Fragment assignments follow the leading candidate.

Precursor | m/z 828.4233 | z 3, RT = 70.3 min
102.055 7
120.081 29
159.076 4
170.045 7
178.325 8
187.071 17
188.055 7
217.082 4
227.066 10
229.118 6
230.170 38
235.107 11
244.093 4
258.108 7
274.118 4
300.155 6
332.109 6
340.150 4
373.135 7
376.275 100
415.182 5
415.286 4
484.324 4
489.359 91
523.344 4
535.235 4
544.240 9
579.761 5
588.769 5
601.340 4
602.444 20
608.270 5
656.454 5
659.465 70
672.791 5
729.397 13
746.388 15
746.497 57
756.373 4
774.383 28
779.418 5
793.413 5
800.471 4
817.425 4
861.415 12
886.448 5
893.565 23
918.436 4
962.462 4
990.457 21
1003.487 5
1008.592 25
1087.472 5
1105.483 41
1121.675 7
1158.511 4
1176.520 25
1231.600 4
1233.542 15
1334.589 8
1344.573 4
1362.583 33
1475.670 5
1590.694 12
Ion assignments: 376.28: y1, 489.36: y2, 602.44: y3, 659.47: y4, 746.50: y5, 893.57: y6, 1008.59: y7, 1121.68: y8, 774.38: b5, 861.42: b6, 990.46: b7, 1105.48: b8, 1176.52: b9, 588.77: b9(2+), 1233.54: b10, 1362.58: b11, 1475.67: b12, 1590.69: b13, 756.37: b5-18, 1087.47: b8-18, 544.24: b8-18(2+), 1158.51: b9-18, 579.76: b9-18(2+), 608.27: b10-18(2+), 1344.57: b11-18, 672.79: b11-18(2+), 746.39: a5, 962.46: a7, 1334.59: a11, 159.08: internal DA-28, 187.07: internal DA, 217.08: internal SE, 229.12: internal LD, 235.11: internal FS, 244.09: internal DAG, 258.11: internal AGE, 300.16: internal GEL, 332.11: internal SED, 373.14: internal EDAG, 415.18: internal GELD, 102.06: Imm-E, 120.08: Imm-F, 230.17: whole tag
Likeliest peptide: [TMT6plex]-SGDGK[Succinyl]SEDAGELDFSGLLK[TMT6plex]
Certainty: strong
Calculated monoisotopic mass: 2482.2481 Da; Share of listed intensity explained: 88%; Bond coverage: 14 of 18; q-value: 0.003; Protein's organism: Mus musculus; Neutral mass: 2482.248 Da; Order not fixed by the main ion series: S1-K5

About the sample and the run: Sample organism: Mus musculus. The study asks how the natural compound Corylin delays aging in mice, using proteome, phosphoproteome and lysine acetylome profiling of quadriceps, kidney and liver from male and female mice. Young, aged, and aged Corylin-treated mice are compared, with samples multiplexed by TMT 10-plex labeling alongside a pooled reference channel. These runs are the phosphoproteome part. Sample conditions: strain: C57BL/6J; material: quadriceps muscle; extract: TiO2 phosphopeptide enrichment (acetyl-lysine flow-through); sex: female; mixed groups: young, aged, aged + Corylin, pooled reference. Digested with trypsin. The mass spectrometer was Orbitrap Fusion Lumos.